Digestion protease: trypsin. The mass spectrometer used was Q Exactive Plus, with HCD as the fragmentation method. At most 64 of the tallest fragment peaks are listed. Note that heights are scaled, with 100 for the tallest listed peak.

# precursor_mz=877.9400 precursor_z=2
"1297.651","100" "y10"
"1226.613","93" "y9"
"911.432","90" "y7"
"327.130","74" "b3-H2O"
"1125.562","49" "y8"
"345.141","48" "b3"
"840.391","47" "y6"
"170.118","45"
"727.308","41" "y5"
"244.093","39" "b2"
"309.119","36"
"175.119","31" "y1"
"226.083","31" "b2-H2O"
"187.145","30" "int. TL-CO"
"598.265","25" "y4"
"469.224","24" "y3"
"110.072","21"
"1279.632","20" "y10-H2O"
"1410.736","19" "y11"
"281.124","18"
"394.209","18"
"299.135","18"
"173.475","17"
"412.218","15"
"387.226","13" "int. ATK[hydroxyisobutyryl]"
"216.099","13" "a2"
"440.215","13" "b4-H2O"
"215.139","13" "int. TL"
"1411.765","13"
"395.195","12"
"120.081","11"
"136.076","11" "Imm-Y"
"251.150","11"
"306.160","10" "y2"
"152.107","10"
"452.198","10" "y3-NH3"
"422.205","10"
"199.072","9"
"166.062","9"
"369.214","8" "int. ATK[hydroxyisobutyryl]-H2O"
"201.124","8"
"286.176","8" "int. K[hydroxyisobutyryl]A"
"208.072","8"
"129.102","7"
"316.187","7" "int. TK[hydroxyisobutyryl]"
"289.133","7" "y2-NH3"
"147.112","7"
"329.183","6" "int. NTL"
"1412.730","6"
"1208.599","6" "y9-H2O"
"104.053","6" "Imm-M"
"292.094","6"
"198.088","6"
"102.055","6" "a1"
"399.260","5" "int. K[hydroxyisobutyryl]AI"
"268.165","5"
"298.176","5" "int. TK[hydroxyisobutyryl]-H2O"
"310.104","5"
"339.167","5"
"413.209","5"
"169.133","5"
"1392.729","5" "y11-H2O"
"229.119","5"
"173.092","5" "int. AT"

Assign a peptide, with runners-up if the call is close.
{"ENTLATK[hydroxyisobutyryl]AIEEYMR": "strong"}

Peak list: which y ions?
y1, y2, y3, y4, y5, y6, y7, y8, y9, y10 and y11.

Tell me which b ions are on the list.
b2 and b3.

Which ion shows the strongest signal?
The peak at m/z 1297.651 is assigned to y10, which represents the last 10 residues (ATKAIEEYMR), charge 1+.